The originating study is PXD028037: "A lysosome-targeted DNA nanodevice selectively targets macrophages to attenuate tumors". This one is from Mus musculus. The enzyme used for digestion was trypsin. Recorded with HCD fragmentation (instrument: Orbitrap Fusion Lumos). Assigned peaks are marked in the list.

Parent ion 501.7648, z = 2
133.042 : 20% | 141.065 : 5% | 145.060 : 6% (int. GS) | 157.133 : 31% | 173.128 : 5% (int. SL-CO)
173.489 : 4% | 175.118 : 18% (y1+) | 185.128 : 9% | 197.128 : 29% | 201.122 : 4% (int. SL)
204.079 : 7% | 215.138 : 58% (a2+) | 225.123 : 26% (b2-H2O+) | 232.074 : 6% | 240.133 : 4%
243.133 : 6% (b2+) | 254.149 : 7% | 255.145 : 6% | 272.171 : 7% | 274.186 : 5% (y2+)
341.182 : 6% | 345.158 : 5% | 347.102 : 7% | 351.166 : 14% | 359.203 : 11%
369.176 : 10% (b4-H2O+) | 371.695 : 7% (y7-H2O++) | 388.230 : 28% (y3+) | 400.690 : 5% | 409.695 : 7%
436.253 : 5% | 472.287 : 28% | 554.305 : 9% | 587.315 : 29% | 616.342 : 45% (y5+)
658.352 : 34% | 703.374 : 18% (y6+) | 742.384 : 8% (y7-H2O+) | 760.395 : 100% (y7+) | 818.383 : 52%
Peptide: ELGSLDNVR
Confidence: 99%
Modified residues: none
Theoretical neutral mass: 1001.5142 Da
Share of listed intensity explained: 50%
Bonds covered: 6 of 8
Source protein: Biliverdin reductase A (Blvra, Q9CY64)
Taxon: Mus musculus
Precursor neutral mass: 1001.515 Da
Order not shown by the fragments: E1-L2, L5-D6
Further peaks fit a co-eluting peptide: ALC[Carbamidomethyl]ADLSPR (2+), giving b2+ 185.128, y2+ 272.171, b3+ 345.158, y3+ 359.203, y4+ 472.287, y5+ 587.315, y6+ 658.352, y7+ 818.383